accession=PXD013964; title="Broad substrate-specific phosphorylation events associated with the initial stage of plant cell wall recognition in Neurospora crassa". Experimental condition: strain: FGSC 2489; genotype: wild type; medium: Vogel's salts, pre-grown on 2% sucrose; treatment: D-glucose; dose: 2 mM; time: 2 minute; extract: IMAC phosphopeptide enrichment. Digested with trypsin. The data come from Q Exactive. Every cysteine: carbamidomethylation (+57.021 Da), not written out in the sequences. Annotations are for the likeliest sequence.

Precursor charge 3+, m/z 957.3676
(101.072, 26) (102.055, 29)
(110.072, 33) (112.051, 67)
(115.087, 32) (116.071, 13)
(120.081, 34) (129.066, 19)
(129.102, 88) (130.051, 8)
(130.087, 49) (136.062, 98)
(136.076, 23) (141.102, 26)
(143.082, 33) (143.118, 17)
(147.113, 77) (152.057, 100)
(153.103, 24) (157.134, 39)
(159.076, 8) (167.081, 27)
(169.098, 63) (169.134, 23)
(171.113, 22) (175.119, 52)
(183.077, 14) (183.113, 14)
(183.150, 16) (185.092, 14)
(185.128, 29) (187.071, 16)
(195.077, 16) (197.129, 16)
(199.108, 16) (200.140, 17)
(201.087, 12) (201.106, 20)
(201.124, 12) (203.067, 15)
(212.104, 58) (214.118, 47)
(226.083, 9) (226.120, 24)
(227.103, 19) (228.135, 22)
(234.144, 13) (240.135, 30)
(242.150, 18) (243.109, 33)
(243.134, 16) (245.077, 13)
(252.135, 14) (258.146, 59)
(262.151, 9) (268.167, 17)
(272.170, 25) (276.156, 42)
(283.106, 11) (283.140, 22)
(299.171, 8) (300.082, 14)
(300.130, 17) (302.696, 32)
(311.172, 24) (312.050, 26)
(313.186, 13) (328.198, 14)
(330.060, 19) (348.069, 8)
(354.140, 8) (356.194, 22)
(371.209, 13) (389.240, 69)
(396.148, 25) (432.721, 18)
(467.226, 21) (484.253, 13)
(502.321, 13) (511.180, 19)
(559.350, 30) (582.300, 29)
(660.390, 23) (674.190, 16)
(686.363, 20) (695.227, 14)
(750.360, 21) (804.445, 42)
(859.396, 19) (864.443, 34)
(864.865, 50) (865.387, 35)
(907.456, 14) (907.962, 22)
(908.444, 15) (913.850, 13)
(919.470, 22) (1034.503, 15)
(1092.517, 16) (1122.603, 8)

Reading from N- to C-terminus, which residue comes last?
It is lysine (K).

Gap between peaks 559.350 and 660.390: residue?
The separation is 101.040, consistent with threonine (T) at residue mass 101.048.

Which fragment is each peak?
mz,ion
147.113,y1
276.156,y2
389.240,y3
502.321,y4
559.350,y5
660.390,y6
804.445,y8
919.470,y9
1034.503,y10
185.128,b2
242.150,b3
356.194,b4
484.253,b5
129.102,y1-H2O
130.087,y1-NH3
258.146,y2-H2O
913.850,y17-H3PO4++
467.226,b5-NH3
157.134,a2
328.198,a4
243.109,internal AGN
300.130,internal GNQ
101.072,Q immonium
102.055,E immonium
120.081,F immonium

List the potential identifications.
{"LAGNQFEGEPNS[Phospho]DDS[Phospho]DDDGSTGLLEK": 0.99}

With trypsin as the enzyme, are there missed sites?
Zero.

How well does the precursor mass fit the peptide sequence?
The deviation from the calculated m/z of 957.3690 is -1.5 ppm.

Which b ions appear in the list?
b2, b3, b4 and b5.